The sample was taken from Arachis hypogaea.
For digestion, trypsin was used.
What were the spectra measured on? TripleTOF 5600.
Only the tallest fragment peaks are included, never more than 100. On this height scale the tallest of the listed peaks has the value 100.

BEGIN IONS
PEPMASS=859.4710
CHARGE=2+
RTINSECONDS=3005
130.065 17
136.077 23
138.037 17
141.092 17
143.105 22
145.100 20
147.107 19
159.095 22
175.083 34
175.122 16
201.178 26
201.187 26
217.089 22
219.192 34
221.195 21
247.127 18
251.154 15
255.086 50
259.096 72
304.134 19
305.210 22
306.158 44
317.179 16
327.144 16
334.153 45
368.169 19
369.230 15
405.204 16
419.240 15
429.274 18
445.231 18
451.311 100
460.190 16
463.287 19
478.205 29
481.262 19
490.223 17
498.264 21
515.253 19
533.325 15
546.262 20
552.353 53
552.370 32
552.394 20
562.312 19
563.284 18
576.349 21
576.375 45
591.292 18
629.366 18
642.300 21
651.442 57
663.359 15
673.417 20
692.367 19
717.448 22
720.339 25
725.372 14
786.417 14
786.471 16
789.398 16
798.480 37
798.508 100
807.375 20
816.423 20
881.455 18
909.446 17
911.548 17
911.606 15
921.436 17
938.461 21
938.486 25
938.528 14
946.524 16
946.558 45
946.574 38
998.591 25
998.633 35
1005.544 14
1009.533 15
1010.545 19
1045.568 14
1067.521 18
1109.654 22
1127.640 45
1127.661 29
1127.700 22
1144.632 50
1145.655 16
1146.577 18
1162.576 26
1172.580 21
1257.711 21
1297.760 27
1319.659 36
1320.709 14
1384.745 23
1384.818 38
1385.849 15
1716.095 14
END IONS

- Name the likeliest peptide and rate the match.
  - FWSGIESLFVTK(itraq8) (99%)

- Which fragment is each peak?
  y1 451.311, y2 552.370, y3 651.442, y4 798.508, y6 998.633, y7 1127.661, y9 1297.760, y10 1384.818, b2 334.153, b4 478.205, b5 591.292, b6 720.339, b7 807.375, b9 1067.521, y7-H2O 1109.654, b4-H2O 460.190, a2 306.158

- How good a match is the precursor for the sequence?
  The error is -6.9 ppm relative to the theoretical m/z of 859.4770.

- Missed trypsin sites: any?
  No.

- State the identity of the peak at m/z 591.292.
  At m/z 591.292: b5, corresponding to the first 5 residues (FWSGI), charge 1+.

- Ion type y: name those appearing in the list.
  y1, y2, y3, y4, y6, y7, y9 and y10.